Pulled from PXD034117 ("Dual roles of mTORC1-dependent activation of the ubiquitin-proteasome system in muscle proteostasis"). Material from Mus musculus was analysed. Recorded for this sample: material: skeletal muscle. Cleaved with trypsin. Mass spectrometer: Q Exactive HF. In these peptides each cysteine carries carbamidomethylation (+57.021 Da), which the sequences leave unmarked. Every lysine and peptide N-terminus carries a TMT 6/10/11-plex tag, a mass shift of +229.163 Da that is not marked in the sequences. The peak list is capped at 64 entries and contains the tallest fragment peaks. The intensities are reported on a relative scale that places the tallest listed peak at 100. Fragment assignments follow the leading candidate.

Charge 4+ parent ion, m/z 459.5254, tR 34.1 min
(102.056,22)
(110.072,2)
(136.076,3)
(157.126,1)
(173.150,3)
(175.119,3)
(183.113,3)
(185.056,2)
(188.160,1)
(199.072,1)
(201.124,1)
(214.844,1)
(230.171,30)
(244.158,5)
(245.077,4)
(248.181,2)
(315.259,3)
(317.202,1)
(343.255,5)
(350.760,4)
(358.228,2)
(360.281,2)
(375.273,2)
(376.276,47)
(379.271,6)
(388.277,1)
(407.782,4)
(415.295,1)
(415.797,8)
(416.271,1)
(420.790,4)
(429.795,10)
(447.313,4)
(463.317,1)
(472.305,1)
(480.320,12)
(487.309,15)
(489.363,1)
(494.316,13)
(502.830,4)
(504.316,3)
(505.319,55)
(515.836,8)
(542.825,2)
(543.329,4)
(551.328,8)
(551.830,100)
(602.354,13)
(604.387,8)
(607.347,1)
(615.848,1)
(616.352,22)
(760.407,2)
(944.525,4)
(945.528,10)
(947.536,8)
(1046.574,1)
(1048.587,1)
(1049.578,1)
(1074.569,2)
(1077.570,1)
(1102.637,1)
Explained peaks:
551.830 → b6^2+
505.319 → y2
376.276 → y1
230.171 → cleaved tag
616.352 → b7^2+
102.056 → imm E
487.309 → y2-18
494.316 → b5^2+
429.795 → b4^2+
604.387 → y3
379.271 → b3^2+
244.158 → y2-18^2+
343.255 → b1
350.760 → b2^2+
245.077 → int(ED)
420.790 → b4-18^2+
315.259 → a1
542.825 → b6-18^2+
607.347 → b7-18^2+
Top hit: LKGTEDEVEK - 99%
PTMs: only the fixed ones; Formula: C72[13C]12H142N15[15N]3O26; Share of listed intensity explained: 72%; Backbone bonds with an ion: 9 of 9; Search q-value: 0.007; Organism: Mus musculus; Measured neutral mass: 1834.072 Da; Stretches of unproven order: none